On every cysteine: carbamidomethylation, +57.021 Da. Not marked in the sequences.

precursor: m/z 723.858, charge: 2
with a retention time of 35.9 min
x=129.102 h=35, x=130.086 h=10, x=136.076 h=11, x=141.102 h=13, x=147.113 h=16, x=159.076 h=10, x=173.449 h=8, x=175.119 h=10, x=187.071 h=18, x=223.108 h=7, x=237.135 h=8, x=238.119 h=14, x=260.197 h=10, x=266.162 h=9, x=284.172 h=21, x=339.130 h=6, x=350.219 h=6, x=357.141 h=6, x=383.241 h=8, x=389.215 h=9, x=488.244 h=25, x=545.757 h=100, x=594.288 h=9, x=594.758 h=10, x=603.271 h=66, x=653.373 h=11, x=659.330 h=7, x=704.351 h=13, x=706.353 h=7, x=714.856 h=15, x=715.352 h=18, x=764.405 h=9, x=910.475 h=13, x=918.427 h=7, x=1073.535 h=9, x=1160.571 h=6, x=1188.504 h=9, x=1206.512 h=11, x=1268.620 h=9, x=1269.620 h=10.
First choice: KLN[Deamidated]DRDQLCQR
How sure: near certain, 99%
Modified residues: deamidation on N3
Formula: C57H99N21O21S
Theoretical neutral mass: 1445.7045 Da
Intensity explained: 44%
Cleavages seen: 5 of 10
Source protein: Phosphoribosylaminoimidazole-succinocarboxamide synthase (purC, Q8REV1)
Residues: 73-83
Measured neutral mass: 1445.701 Da
Fragment assignments:
x=129.102 h=35 id=?, x=130.086 h=10 id=?, x=136.076 h=11 id=?, x=141.102 h=13 id=?, x=147.113 h=16 id=?, x=159.076 h=10 id=?, x=173.449 h=8 id=?, x=175.119 h=10 id=y1, x=187.071 h=18 id=?, x=223.108 h=7 id=?, x=237.135 h=8 id=?, x=238.119 h=14 id=?, x=260.197 h=10 id=?, x=266.162 h=9 id=?, x=284.172 h=21 id=?, x=339.130 h=6 id=?, x=350.219 h=6 id=?, x=357.141 h=6 id=?, x=383.241 h=8 id=?, x=389.215 h=9 id=?, x=488.244 h=25 id=y7^2, x=545.757 h=100 id=y8^2, x=594.288 h=9 id=?, x=594.758 h=10 id=y9-NH3^2, x=603.271 h=66 id=y9^2, x=653.373 h=11 id=?, x=659.330 h=7 id=?, x=704.351 h=13 id=y5, x=706.353 h=7 id=?, x=714.856 h=15 id=precursor-H2O^2, x=715.352 h=18 id=precursor-NH3^2, x=764.405 h=9 id=?, x=910.475 h=13 id=?, x=918.427 h=7 id=?, x=1073.535 h=9 id=?, x=1160.571 h=6 id=?, x=1188.504 h=9 id=y9-NH3, x=1206.512 h=11 id=?, x=1268.620 h=9 id=?, x=1269.620 h=10 id=?.

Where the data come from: Sample: Fusobacterium nucleatum subsp. nucleatum ATCC 23726. Experimental condition: strain: ATCC 23726; material: cells; genome: NZ_CP028109.1. The proteins had been digested by trypsin. Acquired on Orbitrap Fusion with HCD.